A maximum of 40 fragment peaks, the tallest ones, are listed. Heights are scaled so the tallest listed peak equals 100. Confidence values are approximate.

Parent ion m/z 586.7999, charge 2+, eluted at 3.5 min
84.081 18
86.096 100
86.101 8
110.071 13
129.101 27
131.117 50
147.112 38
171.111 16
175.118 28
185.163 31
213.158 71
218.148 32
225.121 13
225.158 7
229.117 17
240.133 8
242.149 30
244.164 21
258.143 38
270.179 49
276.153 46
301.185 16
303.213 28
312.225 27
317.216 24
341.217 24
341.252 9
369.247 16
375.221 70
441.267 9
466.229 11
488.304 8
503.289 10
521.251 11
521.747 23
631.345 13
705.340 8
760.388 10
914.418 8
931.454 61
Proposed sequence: LQGNEQAEKR
Match confidence: confident
Not ruled out: nothing close
Modifications: none
Mass error: -7.9 ppm
Explained intensity: 35%
Bonds covered: 6 of 9
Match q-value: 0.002
Protein: Light-independent protochlorophyllide reductase subunit B-like C-terminal domain-containing protein (NITMOv2_0362, A0A0K2G763)
Protein positions: 285-294
Organism: Nitrospira moscoviensis
Residues whose order the peaks leave open: L1-Q2, G3-N4, A7-E8
Fragment annotation: 84.081 -> immonium K-NH3; 86.096 -> immonium L/I; 175.118 -> y1; 225.121 -> b2-NH3; 242.149 -> b2; 303.213 -> y2; 466.229 -> y8 2+; 503.289 -> y4; 521.251 -> y9-H2O 2+; 521.747 -> y9-NH3 2+; 631.345 -> y5; 760.388 -> y6; 914.418 -> y8-NH3; 931.454 -> y8

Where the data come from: Taxonomy: Nitrospira moscoviensis. Conditions of this sample: run type: fraction series; strain: M-1; genome: NZ_CP011801.1; material: cells; medium: NOB mineral salts medium with nitrite; setting: membrane bioreactor, steady state; extract: soluble protein fraction, high pH reversed-phase fractionated; fraction: high pH fraction 1. The protease here was trypsin. These spectra were measured on Q Exactive.